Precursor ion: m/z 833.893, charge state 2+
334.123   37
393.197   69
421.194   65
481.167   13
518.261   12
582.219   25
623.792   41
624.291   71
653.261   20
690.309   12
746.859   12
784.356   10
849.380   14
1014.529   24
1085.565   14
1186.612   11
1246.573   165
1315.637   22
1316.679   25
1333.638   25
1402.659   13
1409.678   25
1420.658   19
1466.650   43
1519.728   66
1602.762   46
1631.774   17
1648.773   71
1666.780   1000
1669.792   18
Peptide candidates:
  VTGYPGDKPVATM(+15.99)WE - 99%
Formula: C75H111N17O24S | Monoisotopic mass: 1665.7709 Da | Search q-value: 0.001 | Protein match: Glutamyl endopeptidase (sspA, P0C1U8) | Residues: 199-213 | Species: Staphylococcus aureus | Precursor neutral mass: 1665.771 Da | Peptide ends: one end was not made by the enzyme
What each peak is: 481.167 y(3), 518.261 b(5), 582.219 y(4), 623.792 y(11)++, 653.261 y(5), 690.309 b(7), 784.356 y(14)++, 849.380 y(7), 1014.529 b(10), 1085.565 b(11), 1186.612 b(12), 1246.573 y(11), 1315.637 b(13)-H2O, 1333.638 b(13), 1402.659 y(13)-CH4SO, 1466.650 y(13), 1519.728 b(14), 1666.780 parent

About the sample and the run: Biological source: Caenorhabditis elegans. The study tests whether the C. elegans METTL13 ortholog METL-13 methylates elongation factor EEF-1A at the N-terminal G2 and at K55, as the human enzyme does. EEF-1A was enriched from wild-type and metl-13(tm6870) mutant worm extracts, and its methylation was measured by LC-MS/MS. Mixed-stage worm extracts; EEF-1A enriched on strong cation exchange spin columns, gel band (~50 kDa) excised, in-gel chymotrypsin or Glu-C digestion, C18 desalting; nanoLC-MS/MS on Q Exactive or timsTOF Pro. The digestion used Glu-C.